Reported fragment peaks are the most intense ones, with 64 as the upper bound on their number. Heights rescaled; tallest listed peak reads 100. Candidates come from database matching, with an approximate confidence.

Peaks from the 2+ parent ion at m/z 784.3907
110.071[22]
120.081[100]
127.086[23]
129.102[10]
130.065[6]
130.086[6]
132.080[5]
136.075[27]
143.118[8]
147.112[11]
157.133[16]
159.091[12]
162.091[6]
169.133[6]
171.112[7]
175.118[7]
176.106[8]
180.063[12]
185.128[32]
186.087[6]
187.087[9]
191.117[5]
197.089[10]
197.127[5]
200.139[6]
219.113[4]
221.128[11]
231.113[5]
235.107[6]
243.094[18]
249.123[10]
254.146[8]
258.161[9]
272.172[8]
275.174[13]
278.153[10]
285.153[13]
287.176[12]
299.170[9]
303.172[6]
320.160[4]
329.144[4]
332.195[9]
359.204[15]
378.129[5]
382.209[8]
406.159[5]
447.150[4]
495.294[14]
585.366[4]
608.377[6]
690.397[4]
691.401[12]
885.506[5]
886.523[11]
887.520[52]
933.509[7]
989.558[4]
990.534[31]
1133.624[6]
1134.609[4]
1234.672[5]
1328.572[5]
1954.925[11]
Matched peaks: 175.118 (y1), 272.172 (y2), 359.204 (y3), 585.366 (y5), 933.509 (y8), 990.534 (y9), 378.129 (b3), 447.150 (b4-H2O), 235.107 (a2), 120.081 (immonium F), 136.075 (immonium Y)
Top hit: FDDSLGGYQLLSPR
Posterior probability: 0.99
Calculated mass: 1566.7678 Da
Precursor error: -0.6 ppm
Share of listed intensity explained: 29%
Bond coverage: 7 of 13
Neutral mass: 1566.767 Da

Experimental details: The protease used was trypsin. These spectra were measured on Q Exactive. The peak lists were processed by MaxQuant, which moves fragments of known charge to their 1+ m/z.